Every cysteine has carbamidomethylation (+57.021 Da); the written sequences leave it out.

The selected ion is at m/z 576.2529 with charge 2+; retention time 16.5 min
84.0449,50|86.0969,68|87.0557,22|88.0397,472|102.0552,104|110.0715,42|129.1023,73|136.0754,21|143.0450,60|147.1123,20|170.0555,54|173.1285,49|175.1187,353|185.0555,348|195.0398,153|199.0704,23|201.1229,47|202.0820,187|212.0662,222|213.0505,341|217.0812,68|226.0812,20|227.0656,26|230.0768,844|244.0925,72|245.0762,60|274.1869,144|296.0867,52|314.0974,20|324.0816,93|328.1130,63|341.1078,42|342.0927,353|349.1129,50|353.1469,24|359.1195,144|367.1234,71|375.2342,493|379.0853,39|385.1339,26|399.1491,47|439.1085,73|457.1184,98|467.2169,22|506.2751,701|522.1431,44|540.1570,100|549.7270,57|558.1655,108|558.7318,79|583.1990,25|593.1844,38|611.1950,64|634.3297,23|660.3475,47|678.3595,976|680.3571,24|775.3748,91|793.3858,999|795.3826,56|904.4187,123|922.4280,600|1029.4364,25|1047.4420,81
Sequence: DNEDTAMTVR, high, 99%
Formula: C44H74N14O20S | Precursor error: -1.0 ppm | Intensity explained: 79% | Cleavages seen: 7 of 9 | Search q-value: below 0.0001 | Precursor neutral mass: 1150.491 Da
Labelled peaks:
| m/z | ion |
|---|---|
| 793.3858 | y7 |
| 678.3595 | y6 |
| 230.0768 | b2 |
| 506.2751 | y4 |
| 922.4280 | y8 |
| 375.2342 | y3 |
| 88.0397 | a1 |
| 342.0927 | b3-17 |
| 175.1187 | y1 |
| 213.0505 | b2-17 |
| 212.0662 | b2-18 |
| 202.0820 | a2 |
| 359.1195 | b3 |
| 274.1869 | y2 |
| 904.4187 | y8-18 |
| 558.1655 | b5-17 |
| 102.0552 | Imm-E |
| 457.1184 | b4-17 |
| 775.3748 | y7-18 |
| 244.0925 | internal-NE |
| 217.0812 | internal-DT |
| 245.0762 | internal-ED |
| 84.0449 | Imm-E-18 |
| 173.1285 | internal-TV-28 |
| 660.3475 | y6-18 |
| 201.1229 | internal-TV |
| 341.1078 | b3-18 |
| 227.0656 | internal-ED-18 |
| 199.0704 | internal-DT-18 |
| 87.0557 | Imm-N |
| 226.0812 | internal-NE-18 |

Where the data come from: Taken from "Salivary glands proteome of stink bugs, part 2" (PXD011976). Sample source (organism): Nezara viridula. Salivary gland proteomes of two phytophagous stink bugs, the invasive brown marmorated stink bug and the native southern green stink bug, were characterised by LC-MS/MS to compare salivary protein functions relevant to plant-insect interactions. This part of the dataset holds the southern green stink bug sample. Recorded for this sample: material: salivary glands; sex and stage: mature female; extract: soluble protein extract, trypsin digest. Cleavage enzyme: trypsin. Spectrometer: Q Exactive Plus.